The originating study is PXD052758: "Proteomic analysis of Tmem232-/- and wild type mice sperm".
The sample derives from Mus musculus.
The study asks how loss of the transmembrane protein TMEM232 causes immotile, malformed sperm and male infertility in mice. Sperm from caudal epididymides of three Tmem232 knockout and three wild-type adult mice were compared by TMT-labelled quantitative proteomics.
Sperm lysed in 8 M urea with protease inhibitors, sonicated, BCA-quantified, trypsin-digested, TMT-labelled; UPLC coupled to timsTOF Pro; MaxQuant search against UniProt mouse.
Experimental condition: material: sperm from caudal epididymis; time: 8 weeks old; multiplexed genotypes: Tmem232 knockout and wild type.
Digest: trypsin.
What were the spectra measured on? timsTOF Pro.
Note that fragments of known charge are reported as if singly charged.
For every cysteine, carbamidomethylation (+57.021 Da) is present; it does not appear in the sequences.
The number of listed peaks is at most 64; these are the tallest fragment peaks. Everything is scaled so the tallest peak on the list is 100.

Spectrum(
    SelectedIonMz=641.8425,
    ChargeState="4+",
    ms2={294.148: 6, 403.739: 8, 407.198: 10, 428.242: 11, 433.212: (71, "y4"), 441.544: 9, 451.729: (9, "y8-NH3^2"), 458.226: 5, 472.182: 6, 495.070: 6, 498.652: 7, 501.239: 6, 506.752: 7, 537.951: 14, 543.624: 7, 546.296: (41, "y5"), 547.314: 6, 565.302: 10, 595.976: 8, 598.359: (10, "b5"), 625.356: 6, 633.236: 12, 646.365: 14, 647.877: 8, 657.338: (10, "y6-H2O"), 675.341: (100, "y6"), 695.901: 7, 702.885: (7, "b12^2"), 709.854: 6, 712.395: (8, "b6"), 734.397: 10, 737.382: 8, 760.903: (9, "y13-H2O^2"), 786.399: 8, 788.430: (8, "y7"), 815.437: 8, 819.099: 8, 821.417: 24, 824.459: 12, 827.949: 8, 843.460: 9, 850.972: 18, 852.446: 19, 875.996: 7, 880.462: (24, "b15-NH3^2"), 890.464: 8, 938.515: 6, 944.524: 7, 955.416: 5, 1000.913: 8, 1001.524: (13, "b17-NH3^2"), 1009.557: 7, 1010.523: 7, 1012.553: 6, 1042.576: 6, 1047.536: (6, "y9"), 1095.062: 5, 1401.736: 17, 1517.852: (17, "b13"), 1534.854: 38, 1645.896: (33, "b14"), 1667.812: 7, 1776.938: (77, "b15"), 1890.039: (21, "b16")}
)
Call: INKIENISNLHQLQMLELGSNR, fairly high
Calculated mass: 2563.3541 Da; Precursor mass error: -5.1 ppm; Intensity explained: 51%; Bond coverage: 9 of 21; From protein: Protein phosphatase 1 regulatory subunit 7 (Ppp1r7, Q3UM45); Measured neutral mass: 2563.341 Da; Stretches of unproven order: I1-E5, I7-Q12, G19-R22